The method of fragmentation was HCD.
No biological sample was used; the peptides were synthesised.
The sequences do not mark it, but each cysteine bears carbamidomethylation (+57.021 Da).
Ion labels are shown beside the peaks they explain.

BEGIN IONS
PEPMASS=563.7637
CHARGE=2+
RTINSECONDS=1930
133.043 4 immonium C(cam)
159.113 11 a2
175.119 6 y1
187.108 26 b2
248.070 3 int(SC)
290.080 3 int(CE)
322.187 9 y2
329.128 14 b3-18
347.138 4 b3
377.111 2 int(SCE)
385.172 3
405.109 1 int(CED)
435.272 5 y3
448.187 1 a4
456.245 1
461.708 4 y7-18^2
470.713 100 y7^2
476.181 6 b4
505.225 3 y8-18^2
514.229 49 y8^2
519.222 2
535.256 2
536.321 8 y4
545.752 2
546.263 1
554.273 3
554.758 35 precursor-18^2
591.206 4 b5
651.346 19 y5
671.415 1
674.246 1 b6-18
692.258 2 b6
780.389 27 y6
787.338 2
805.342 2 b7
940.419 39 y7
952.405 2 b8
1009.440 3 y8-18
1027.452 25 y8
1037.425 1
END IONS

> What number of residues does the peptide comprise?
Residue count: 9.

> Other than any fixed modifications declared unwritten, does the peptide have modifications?
No, there is none to report.

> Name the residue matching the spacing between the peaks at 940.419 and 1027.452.
The gap amounts to 87.033; the matching residue is serine (S) at residue mass 87.032.

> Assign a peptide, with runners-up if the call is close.
VSCEDTLFR, secure, 99%